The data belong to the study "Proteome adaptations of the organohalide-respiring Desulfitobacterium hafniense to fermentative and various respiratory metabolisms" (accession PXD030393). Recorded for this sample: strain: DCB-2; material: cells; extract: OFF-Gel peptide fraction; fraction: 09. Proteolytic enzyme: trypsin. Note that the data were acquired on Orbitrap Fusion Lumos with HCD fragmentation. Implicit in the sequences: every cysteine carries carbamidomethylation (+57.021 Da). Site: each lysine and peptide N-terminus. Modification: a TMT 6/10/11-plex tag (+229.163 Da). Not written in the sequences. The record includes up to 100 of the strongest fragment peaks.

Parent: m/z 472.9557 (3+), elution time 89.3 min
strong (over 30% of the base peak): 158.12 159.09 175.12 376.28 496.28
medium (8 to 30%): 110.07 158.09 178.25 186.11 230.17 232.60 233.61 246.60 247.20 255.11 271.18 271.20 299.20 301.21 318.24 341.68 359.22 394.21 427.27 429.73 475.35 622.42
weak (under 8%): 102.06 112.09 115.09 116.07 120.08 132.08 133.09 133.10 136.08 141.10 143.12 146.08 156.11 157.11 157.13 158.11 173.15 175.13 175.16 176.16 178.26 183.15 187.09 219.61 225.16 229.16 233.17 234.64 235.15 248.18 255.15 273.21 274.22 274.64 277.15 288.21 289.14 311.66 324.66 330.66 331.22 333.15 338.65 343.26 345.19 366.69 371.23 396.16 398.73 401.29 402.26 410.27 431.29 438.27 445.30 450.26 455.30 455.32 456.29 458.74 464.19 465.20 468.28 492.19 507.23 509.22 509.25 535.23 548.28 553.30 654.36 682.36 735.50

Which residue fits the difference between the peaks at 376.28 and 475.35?
The match is valine (V): gap 99.07, residue mass 99.07.

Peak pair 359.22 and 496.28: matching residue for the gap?
The peaks are 137.06 apart, matching histidine (H) with residue mass 137.06.

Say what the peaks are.
376.28,y1
475.35,y2
622.42,y3
735.50,y4
359.22,b1
496.28,b2
682.36,b3
341.68,b3^2
331.22,a1
468.28,a2
654.36,a3
102.06,imm(E)
110.07,imm(H)
120.08,imm(F)
159.09,imm(W)
230.17,tag ion

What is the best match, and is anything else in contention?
{"EHWLFVK": 0.95}

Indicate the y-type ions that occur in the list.
y1, y2, y3 and y4.